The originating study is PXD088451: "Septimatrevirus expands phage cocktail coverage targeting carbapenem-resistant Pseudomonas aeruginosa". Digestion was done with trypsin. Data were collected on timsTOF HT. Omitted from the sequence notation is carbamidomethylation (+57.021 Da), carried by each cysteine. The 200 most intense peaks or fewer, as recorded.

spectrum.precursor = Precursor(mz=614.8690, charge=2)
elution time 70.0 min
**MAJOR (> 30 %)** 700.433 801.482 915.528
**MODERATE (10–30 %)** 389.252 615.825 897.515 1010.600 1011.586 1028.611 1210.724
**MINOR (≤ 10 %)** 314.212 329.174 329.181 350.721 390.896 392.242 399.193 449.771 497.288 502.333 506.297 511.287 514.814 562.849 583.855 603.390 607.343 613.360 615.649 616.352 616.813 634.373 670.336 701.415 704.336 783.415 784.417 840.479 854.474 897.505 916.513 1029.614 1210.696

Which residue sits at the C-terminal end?
The residue is arginine (R).

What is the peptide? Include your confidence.
SILNTPTLTIR
Probability: 99%

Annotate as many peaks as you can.
314.212 [b3] | 329.181 [int(LNT)] | 350.721 [y6++] | 389.252 [y3] | 392.242 [y7-H2O++] | 502.333 [y4] | 506.297 [y9-NH3++] | 511.287 [b5-H2O] | 514.814 [y9++] | 562.849 [y10-NH3++] | 603.390 [y5] | 700.433 [y6] | 801.482 [y7] | 840.479 [b8] | 897.515 [y8-H2O] | 915.528 [y8] | 1010.600 [y9-H2O] | 1011.586 [y9-NH3] | 1028.611 [y9] | 1029.614 [y9 isotope]